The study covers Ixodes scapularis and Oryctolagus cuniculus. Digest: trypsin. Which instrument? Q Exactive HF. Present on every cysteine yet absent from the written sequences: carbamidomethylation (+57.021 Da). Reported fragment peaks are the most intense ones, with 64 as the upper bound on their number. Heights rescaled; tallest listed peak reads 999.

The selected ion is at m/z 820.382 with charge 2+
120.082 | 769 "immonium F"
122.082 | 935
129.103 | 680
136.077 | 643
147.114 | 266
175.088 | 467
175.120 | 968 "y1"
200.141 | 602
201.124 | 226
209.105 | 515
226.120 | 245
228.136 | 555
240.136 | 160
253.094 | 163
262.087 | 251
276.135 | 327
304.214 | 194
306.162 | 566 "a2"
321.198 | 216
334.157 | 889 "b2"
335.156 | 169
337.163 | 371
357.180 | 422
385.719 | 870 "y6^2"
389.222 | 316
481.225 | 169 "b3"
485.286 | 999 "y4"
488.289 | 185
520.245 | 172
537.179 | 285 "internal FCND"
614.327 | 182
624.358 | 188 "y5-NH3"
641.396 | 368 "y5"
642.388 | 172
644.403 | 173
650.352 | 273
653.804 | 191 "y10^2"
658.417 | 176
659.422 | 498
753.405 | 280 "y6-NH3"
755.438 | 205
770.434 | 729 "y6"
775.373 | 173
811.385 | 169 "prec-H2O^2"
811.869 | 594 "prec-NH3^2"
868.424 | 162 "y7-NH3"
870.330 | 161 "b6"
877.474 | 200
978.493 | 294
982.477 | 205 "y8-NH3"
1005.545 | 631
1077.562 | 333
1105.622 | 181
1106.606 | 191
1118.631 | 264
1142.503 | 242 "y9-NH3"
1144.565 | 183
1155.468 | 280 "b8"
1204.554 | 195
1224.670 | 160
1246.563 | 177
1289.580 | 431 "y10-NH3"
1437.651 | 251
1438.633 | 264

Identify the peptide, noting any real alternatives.
1. FWFCNDERPNVR, confident

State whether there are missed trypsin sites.
None.

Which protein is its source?
DNA-binding protein, putative (IscW_ISCW017350, B7P950, Ixodes scapularis), residues 104 to 115.

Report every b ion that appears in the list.
b2, b3, b6 and b8.